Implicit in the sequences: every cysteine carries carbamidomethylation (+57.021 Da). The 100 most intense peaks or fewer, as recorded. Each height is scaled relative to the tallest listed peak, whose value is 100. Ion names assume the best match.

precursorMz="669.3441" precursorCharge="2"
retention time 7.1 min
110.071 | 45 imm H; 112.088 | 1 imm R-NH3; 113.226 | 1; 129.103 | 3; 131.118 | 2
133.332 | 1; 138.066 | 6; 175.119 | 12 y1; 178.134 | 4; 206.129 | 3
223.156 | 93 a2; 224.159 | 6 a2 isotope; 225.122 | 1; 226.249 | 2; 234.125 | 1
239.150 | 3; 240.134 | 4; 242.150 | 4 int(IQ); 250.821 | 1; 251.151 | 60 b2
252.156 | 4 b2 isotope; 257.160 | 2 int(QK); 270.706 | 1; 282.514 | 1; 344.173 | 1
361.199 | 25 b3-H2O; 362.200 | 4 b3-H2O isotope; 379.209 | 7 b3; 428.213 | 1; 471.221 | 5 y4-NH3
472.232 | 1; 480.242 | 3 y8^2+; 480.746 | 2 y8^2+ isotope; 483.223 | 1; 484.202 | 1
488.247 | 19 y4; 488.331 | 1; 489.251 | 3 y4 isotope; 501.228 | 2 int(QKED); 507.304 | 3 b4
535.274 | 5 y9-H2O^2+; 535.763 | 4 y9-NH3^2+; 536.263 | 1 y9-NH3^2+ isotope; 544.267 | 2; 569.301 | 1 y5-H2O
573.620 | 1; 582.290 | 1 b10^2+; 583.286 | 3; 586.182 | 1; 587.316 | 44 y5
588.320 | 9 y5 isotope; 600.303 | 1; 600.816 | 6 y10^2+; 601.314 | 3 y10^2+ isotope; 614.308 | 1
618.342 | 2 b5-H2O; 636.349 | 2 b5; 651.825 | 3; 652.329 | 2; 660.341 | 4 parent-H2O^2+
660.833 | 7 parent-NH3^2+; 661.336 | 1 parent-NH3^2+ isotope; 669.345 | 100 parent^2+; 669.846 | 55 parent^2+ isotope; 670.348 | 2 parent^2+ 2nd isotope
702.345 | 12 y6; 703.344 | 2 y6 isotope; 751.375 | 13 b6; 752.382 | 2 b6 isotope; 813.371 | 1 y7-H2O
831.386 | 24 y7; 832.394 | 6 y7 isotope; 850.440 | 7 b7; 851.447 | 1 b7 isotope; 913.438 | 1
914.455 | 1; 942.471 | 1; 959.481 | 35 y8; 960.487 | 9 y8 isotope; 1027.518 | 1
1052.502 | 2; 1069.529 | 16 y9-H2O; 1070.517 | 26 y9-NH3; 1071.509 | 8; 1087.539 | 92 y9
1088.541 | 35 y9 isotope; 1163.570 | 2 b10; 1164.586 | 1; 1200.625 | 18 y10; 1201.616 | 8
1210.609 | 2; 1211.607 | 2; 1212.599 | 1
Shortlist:
1. HIQKEDVPSER: near certain, 99%
Modifications: none; Calculated mass: 1336.6735 Da; Mass error: +0.1 ppm; Intensity explained: 91%; Bond coverage: 8 of 10; Source protein: Alpha-S1-casein (CSN1S1, P02662)

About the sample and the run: The sample was sourced from Homo sapiens. Conditions of this sample: material: ancient tooth. Proteins were subjected to digestion with trypsin. Acquisition was done on Orbitrap Exploris 480.